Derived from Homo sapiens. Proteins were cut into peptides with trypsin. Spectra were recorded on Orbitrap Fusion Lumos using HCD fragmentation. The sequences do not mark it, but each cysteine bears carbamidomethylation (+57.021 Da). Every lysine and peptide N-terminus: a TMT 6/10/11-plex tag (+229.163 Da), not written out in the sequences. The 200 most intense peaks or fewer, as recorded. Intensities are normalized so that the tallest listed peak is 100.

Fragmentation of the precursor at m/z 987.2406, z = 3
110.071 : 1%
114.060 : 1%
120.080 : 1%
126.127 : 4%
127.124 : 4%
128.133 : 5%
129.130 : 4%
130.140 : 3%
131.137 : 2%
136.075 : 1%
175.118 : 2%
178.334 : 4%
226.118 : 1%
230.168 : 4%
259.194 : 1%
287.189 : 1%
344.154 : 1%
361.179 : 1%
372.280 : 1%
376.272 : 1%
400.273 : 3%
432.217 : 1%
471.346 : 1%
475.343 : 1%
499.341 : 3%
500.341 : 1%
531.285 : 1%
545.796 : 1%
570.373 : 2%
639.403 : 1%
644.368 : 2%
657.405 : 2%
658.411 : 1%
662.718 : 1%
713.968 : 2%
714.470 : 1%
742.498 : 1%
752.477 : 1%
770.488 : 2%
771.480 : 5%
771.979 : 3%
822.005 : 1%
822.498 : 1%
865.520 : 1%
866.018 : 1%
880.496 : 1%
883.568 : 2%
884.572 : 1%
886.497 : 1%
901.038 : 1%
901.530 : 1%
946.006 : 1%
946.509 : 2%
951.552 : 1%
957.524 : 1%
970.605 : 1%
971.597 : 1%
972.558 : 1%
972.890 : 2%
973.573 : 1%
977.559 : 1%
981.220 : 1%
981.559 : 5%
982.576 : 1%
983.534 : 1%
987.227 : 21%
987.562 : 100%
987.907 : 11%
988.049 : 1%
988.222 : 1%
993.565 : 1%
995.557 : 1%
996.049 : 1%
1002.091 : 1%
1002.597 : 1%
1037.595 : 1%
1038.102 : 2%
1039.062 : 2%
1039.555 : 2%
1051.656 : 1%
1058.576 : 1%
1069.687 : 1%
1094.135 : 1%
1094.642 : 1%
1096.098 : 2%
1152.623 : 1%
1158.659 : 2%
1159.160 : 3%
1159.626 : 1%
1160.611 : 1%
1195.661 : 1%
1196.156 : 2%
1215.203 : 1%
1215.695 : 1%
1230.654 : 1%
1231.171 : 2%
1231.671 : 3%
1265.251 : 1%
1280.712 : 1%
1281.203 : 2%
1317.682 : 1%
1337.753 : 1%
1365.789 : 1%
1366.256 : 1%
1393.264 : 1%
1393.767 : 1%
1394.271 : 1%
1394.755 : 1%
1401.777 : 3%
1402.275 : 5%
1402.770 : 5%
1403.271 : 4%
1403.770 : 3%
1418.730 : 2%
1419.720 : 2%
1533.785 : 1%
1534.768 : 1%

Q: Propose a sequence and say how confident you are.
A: GLVASLISVKDTSATTALELVAGER (firm, 99%)

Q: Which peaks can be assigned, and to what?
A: 126.127 reporter, 127.124 reporter, 128.133 reporter, 129.130 reporter, 130.140 reporter, 131.137 reporter, 175.118 y1, 230.168 intact tag, 259.194 a1, 287.189 b1, 344.154 y3-NH3, 361.179 y3, 372.280 a2, 400.273 b2, 432.217 y4, 471.346 a3, 499.341 b3, 500.341 b3+i, 531.285 y5, 570.373 b4, 639.403 b5-H2O, 644.368 y6, 657.405 b5, 658.411 b5+i, 713.968 b10^2, 714.470 b10^2+i, 742.498 a6, 752.477 b6-H2O, 770.488 b6, 771.480 b11^2, 771.979 b11^2+i, 822.005 b12^2, 865.520 b13^2, 866.018 b13^2+i, 883.568 b7, 884.572 b7+i, 886.497 y8, 901.038 b14^2, 946.006 y16^2, 946.509 y16^2+i, 951.552 b15^2, 957.524 y9, 970.605 b8, 981.220 parent-H2O^3, 981.559 parent-NH3^3, 987.227 parent^3, 993.565 b16-NH3^2, 995.557 y17^2, 1002.091 b16^2, 1002.597 b16^2+i, 1037.595 b17^2, 1038.102 b17^2+i, 1039.062 y18^2, 1039.555 y18^2+i, 1051.656 b9-H2O, 1058.576 y10, 1069.687 b9, 1094.135 b18^2, 1094.642 b18^2+i, 1158.659 b19^2, 1159.160 b19^2+i, 1159.626 y11, 1195.661 y21^2, 1196.156 y21^2+i, 1215.203 b20^2, 1215.695 b20^2+i, 1230.654 y12, 1231.171 y22^2, 1231.671 y22^2+i, 1280.712 y23^2, 1281.203 y23^2+i, 1317.682 y13, 1393.264 b24^2, 1393.767 b24^2+i, 1394.271 b24^2+2i, 1418.730 y14, 1533.785 y15

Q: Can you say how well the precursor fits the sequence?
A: The m/z should be 987.2408 in theory, so the error is -0.2 ppm.

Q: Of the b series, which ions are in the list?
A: b1, b2, b3, b4, b5, b6, b7, b8, b9, b10, b11, b12, b13, b14, b15, b16, b17, b18, b19, b20 and b24.

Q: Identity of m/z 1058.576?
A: m/z 1058.576 is y10: the last 10 residues (TALELVAGER), charge 1+.

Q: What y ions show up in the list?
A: y1, y3, y4, y5, y6, y8, y9, y10, y11, y12, y13, y14, y15, y16, y17, y18, y21, y22 and y23.